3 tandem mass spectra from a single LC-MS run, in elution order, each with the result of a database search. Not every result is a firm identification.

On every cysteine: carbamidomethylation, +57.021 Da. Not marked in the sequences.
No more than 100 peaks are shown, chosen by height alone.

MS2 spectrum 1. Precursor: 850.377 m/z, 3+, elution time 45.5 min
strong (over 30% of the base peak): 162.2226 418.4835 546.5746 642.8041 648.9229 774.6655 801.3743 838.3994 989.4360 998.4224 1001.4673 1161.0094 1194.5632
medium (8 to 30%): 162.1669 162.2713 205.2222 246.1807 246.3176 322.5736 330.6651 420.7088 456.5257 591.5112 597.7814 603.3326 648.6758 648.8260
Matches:
1. LDPGSPEIHNQS[Phospho]PVCPEHNDVK, toss-up, 45%
2. LDPGS[Phospho]PEIHNQSPVCPEHNDVK, long shot, 15%
Localization is not certain.
What each peak is, taking the likeliest candidate: 246.1807 y2, 838.3994 y7, 998.4224 y8, 1194.5632 y10, 597.7814 y10^2+, 1161.0094 y20^2+

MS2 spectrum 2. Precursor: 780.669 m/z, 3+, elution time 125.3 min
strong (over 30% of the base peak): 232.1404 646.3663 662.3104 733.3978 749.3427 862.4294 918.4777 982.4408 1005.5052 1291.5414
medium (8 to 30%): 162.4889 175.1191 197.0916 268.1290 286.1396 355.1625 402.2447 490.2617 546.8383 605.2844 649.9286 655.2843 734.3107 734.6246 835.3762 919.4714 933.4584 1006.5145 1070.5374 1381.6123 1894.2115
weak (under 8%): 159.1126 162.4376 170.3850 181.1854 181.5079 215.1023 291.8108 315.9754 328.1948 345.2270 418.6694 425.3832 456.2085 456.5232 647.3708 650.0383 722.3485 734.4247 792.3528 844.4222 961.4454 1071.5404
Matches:
1. RDFWETFGS[Phospho]NSALSGDSVER, toss-up, 60%
2. RDFWETFGSNS[Phospho]ALSGDSVER, long shot, 30%
Localization is not certain.
What each peak is, taking the likeliest candidate: 175.1191 y1, 490.2617 y4, 662.3104 y6, 749.3427 y7, 862.4294 y8, 933.4584 y9, 605.2844 b4, 835.3762 b6, 982.4408 b7, 844.4222 y8-18, 655.2843 b11-98^2+

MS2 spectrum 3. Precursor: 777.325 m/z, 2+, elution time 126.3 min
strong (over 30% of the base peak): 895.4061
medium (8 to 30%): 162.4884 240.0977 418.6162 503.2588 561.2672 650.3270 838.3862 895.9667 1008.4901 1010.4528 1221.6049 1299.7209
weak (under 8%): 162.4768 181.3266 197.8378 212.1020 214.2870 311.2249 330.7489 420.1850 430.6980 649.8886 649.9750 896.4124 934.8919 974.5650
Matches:
1. S[Phospho]SGSFLGGMFGGNQK, long shot, 35%
2. SSGS[Phospho]FLGGMFGGNQK, long shot, 30%
3. SS[Phospho]GSFLGGMFGGNQK, long shot, 25%
Localization is not certain.
What each peak is, taking the likeliest candidate: 503.2588 y5, 650.3270 y6, 838.3862 y8, 895.4061 y9, 1008.4901 y10, 561.2672 b6-98, 896.4124 y9 M+1

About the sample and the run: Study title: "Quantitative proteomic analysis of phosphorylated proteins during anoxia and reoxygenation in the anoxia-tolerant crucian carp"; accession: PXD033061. Sample from Carassius carassius. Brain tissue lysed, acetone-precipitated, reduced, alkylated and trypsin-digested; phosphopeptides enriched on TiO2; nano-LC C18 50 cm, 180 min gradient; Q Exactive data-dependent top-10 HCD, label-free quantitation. Sample conditions: material: brain; extract: phosphopeptides (TiO2 enrichment). The enzyme used for digestion was trypsin. Spectrometer: Q Exactive.